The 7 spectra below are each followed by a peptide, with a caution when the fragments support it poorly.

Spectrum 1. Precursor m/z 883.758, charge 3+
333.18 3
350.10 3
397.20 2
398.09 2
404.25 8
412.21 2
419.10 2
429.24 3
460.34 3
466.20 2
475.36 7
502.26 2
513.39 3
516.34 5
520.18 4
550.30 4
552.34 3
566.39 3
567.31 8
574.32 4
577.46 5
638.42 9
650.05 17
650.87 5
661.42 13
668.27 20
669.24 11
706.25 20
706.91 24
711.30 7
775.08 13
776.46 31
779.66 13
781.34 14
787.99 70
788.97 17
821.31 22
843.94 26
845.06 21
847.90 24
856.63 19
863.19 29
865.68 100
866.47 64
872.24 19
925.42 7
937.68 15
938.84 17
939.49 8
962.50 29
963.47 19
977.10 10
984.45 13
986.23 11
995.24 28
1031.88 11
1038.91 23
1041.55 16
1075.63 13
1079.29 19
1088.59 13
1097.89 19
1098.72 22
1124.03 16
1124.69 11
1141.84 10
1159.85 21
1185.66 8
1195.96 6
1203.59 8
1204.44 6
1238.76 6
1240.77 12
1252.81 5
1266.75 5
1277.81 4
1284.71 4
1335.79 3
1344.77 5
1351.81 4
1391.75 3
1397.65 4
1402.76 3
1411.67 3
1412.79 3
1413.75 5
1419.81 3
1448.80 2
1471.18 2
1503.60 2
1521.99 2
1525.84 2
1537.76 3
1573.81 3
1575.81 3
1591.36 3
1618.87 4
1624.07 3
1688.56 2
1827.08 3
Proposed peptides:
  (+27.99)-DHSSIDTTRQELYLWDSVAASAR (75%)
  DHS(+27.99)SIDTTRQELYLWDSVAASAR (10%)
  anything else (15%)
The doubt is over which residue is modified.
Measured neutral mass: 2648.252 Da
What each peak is for the leading candidate:
333.18 y3
350.10 b3-18
404.25 y4
475.36 y5
550.30 b5-18
574.32 y6
650.05 b11^2
661.42 y7
706.25 b12^2
776.46 y8
787.99 b13^2
937.68 b15^2
962.50 y9
963.47 y9+i
984.45 y17^2
986.23 b16-18^2
995.24 b16^2
1038.91 b17^2
1041.55 b9 or y18^2
1075.63 y10
1079.29 b18-18^2
1097.89 y19^2
1141.84 y20^2
1238.76 y11
1351.81 y12
1411.67 b12
1412.79 b12+i

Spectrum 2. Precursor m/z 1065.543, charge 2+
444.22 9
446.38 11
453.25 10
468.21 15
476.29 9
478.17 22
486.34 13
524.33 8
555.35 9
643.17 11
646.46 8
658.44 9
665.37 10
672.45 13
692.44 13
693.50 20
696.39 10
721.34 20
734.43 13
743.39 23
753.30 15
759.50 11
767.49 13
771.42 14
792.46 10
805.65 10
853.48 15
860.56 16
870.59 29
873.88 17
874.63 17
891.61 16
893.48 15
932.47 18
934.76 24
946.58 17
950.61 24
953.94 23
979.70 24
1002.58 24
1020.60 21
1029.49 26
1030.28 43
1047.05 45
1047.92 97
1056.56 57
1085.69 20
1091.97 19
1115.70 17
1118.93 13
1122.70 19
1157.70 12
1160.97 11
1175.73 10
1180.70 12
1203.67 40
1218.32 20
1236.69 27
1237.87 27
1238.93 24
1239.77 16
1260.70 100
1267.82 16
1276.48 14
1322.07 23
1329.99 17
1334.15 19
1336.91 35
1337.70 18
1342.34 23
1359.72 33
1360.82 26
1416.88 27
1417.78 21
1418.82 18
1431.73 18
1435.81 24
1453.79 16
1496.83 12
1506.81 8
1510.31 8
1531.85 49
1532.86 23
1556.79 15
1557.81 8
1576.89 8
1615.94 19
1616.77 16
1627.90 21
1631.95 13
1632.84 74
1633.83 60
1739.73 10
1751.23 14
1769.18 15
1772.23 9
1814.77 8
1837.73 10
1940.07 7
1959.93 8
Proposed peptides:
  VIDGITN(+0.98)GVGFTSFFAGEGIK (95%)
Measured neutral mass: 2129.071 Da
What each peak is:
446.38 y4
486.34 y5-17
696.39 b7-18
721.34 y7
743.39 a8
771.42 b8
853.48 b9-17
870.59 b9
1157.70 b12-18
1175.73 b12
1203.67 y11
1260.70 y12
1359.72 y13
1360.82 y13+i
1416.88 y14
1417.78 y14+i
1531.85 y15
1532.86 y15+i
1556.79 b15
1557.81 b15+i
1627.90 b16
1632.84 y16
1633.83 y16+i

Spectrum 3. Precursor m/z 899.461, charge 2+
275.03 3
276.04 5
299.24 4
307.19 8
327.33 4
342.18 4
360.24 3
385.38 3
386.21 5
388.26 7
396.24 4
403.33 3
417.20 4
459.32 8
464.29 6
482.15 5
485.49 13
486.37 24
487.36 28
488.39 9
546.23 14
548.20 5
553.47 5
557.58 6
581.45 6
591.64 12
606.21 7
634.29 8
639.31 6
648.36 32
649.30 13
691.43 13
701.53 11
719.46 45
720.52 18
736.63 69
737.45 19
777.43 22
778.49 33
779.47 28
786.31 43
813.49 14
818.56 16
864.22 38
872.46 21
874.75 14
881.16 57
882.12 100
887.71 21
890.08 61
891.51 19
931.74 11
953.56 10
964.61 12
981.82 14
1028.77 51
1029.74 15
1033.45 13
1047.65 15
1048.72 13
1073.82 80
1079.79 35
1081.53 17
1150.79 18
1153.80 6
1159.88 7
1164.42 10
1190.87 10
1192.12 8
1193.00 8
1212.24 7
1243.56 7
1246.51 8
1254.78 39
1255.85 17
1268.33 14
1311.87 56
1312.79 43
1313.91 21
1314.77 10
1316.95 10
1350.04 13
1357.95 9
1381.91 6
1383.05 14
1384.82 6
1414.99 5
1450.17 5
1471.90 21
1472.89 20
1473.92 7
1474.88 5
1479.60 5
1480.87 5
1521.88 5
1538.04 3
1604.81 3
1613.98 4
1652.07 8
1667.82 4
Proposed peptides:
  GGLVC(+57.02)GPEPLVAGSTLS(+27.99)R (65%)
  GGLVC(+57.02)GPEPLVAGS(+27.99)TLSR (15%)
  GGLVC(+57.02)GPEPLVAGST(+27.99)LSR (5%)
  anything else (15%)
The doubt is over which residue is modified.
Measured neutral mass: 1796.907 Da
What each peak is for the leading candidate:
327.33 b4
385.38 y3-18
403.33 y3
459.32 a5
486.37 y4-18
487.36 b5
488.39 b5+i
591.64 y5
648.36 y6
649.30 y6+i
701.53 y7-18
719.46 y7
720.52 y7+i
736.63 y14^2
786.31 y15^2
818.56 y8
890.08 precursor-18^2
931.74 y9
1028.77 y10
1029.74 y10+i
1079.79 b11
1150.79 b12
1254.78 y12
1255.85 y12+i
1311.87 y13
1312.79 y13+i
1471.90 y14
1472.89 y14+i
1480.87 a16

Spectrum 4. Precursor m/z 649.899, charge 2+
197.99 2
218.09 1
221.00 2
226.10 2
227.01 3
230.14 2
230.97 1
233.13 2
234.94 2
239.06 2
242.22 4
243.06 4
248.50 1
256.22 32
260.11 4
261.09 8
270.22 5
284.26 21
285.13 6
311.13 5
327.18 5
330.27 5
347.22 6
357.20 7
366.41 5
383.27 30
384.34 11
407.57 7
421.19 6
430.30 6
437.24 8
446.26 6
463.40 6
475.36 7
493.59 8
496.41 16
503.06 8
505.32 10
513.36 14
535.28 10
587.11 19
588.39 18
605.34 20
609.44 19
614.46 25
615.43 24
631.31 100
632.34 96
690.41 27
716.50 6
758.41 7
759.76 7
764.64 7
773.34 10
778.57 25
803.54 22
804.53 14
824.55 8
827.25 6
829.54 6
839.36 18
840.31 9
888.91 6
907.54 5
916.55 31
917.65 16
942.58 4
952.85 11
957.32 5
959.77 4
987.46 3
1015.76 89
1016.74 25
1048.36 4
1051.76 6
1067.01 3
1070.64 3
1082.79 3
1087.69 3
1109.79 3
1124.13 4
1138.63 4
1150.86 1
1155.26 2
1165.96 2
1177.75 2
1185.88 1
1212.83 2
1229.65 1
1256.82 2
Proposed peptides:
  (+57.02)-LLVLLDDLSLK (70%)
  anything else (30%)
Measured neutral mass: 1297.783 Da
What each peak is:
242.22 y2-18
256.22 a2
260.11 y2
284.26 b2
330.27 y3-17
347.22 y3
383.27 b3
496.41 b4
609.44 b5
690.41 y6
803.54 y7
804.53 y7+i
916.55 y8
917.65 y8+i
1015.76 y9
1016.74 y9+i

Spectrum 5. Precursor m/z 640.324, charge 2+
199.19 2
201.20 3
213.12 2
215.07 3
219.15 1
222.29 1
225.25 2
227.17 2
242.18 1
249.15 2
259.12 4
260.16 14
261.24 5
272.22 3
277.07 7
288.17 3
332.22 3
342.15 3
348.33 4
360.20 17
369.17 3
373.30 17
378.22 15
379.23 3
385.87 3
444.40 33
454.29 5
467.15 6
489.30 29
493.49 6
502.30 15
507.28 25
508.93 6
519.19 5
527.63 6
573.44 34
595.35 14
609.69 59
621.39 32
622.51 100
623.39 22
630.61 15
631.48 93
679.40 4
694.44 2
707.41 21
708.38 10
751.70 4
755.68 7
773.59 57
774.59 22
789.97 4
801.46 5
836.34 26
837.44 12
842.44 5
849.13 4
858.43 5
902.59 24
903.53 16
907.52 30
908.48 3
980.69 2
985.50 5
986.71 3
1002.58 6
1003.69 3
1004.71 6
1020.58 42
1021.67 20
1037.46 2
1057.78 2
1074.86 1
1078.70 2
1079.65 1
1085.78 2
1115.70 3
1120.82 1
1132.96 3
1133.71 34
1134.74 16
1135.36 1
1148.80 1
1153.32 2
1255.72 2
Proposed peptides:
  (+27.99)-TFTEEAEALLK (85%)
  anything else (15%)
Measured neutral mass: 1278.633 Da
What each peak is:
249.15 a2
259.12 b2-18
260.16 y2 or b2-17
277.07 b2
360.20 b3-18
373.30 y3
378.22 b3
379.23 b3+i
444.40 y4
489.30 b4-18
502.30 y9^2
507.28 b4
573.44 y5
631.48 precursor-18^2
679.40 a6
707.41 b6
708.38 b6+i
773.59 y7
774.59 y7+i
836.34 b7
837.44 b7+i
902.59 y8
903.53 y8+i
907.52 b8
908.48 b8+i
1002.58 b9-18
1020.58 b9
1021.67 b9+i
1115.70 b10-18
1133.71 b10
1134.74 b10+i

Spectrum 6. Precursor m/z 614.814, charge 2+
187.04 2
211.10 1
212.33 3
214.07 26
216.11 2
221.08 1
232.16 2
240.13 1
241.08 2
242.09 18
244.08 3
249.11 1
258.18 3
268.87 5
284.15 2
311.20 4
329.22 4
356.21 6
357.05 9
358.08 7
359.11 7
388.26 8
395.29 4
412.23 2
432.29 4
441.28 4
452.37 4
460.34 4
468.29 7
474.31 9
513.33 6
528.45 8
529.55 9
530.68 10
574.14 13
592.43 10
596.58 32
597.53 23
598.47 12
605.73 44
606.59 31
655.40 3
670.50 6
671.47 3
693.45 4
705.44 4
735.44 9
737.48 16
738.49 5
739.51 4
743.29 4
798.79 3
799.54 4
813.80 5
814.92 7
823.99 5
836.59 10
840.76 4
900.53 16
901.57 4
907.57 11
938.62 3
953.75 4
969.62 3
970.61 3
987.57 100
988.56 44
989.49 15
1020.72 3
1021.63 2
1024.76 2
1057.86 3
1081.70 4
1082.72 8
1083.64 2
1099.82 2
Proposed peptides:
  (+57.02)-AISYYNEAIK (60%)
  anything else (40%)
Measured neutral mass: 1227.613 Da
What each peak is:
214.07 a2
242.09 b2
311.20 b3-18
329.22 b3
460.34 y4
474.31 b4-18
574.14 y5
605.73 precursor-18^2
655.40 b5
737.48 y6
738.49 y6+i
900.53 y7
901.57 y7+i
987.57 y8
988.56 y8+i
1082.72 b9 or y9-18

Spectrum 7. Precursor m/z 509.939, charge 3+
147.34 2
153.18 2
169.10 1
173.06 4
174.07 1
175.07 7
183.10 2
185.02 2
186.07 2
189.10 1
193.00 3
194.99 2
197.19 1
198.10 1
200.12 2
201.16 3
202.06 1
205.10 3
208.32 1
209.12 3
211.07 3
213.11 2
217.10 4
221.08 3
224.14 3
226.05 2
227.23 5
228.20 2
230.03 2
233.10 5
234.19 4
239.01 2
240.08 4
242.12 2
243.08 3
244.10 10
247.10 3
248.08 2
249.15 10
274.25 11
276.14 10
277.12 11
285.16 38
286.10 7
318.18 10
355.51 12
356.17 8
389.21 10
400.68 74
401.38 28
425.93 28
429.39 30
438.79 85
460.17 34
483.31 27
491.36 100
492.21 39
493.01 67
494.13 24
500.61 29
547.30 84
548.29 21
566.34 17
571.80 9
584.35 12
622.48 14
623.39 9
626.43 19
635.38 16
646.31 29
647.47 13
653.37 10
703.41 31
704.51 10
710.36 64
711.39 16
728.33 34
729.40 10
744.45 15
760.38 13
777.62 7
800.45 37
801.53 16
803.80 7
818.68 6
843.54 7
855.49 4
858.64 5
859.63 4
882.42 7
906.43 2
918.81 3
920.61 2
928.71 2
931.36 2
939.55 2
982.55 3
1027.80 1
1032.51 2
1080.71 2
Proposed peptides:
  (+57.02)-INPTTSGPGVSALEK (70%)
  anything else (30%)
Measured neutral mass: 1526.795 Da
What each peak is:
274.25 y5^2
276.14 y2
285.16 b2
389.21 y3
400.68 y8^2
429.39 y9^2
460.17 y4
483.31 b4
491.36 b10^2
547.30 y5
548.29 y5+i
566.34 b5-18
584.35 b5
622.48 y13^2
646.31 y6
647.47 y6+i
653.37 b6-18
703.41 y7
704.51 y7+i
710.36 b7-18
711.39 b7-18+i
728.33 b7
729.40 b7+i
800.45 y8
801.53 y8+i
882.42 b9

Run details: Organism(s): Populus tremula x Populus alba. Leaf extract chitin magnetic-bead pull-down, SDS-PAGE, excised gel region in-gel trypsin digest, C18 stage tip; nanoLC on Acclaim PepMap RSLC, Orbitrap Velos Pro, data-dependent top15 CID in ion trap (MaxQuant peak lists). Digested with trypsin. For these measurements the instrument was LTQ Orbitrap Velos. Low-resolution MS/MS; allow 0.5 m/z on fragment masses.